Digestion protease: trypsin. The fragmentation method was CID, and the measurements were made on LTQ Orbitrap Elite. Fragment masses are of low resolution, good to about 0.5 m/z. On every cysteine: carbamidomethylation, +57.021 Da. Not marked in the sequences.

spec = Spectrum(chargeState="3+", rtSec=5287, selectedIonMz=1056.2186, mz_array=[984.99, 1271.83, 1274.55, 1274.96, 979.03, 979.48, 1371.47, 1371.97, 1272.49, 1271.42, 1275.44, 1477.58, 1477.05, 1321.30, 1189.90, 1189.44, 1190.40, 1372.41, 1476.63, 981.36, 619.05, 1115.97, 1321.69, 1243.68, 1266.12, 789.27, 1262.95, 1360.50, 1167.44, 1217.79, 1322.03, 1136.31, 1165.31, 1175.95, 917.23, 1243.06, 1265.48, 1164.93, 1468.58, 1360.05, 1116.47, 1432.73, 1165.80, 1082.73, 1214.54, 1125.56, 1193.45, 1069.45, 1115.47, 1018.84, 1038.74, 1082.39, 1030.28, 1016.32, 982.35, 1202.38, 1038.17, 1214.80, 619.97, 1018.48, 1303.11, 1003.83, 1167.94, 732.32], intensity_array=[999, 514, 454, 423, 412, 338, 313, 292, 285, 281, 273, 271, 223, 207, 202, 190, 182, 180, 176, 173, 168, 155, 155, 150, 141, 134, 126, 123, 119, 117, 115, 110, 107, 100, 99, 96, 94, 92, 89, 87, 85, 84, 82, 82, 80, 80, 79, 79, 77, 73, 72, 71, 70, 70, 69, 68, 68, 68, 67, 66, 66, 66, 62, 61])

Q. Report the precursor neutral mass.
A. Evaluating 3 × (m/z − 1.00728) gives 3165.634 Da.

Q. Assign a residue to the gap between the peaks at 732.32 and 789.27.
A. The spacing of 56.95 matches glycine (G), whose residue mass is 57.02.

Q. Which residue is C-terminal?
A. It is arginine (R).

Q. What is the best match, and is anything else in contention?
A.
1) LTPITVGGVVVTNATLHNADYIQGIGNSGER - firm, 99%

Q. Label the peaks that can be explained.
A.
mz,ion
619.05,y6
619.97,y6 M+1
732.32,y7
789.27,y8
917.23,y9
984.99,y29³⁺
1069.45,b21²⁺
1115.97,y21²⁺
1125.56,b22²⁺
1165.31,y22²⁺
1189.90,b23²⁺
1193.45,y11
1214.54,y23²⁺
1243.06,y24²⁺
1271.83,y25²⁺
1274.55,b25²⁺
1303.11,b26²⁺
1321.30,y26²⁺
1360.50,b27²⁺
1371.47,y27²⁺
1432.73,b29²⁺
1477.05,y29²⁺

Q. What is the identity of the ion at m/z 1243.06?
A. That peak, m/z 1243.06, is y24²⁺: the last 24 residues (GVVVTNATLHNADYIQGIGNSGER), charge 2+.

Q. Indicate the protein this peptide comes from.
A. DNA ligase (ligA, A0A154I7N1, Rhizobium leguminosarum), residues 355 to 385; it is shared, with other genes numbering 1.

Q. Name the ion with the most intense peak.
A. Ion: y29³⁺. m/z: 984.99. Corresponds to the last 29 residues (PITVGGVVVTNATLHNADYIQGIGNSGER), charge 3+.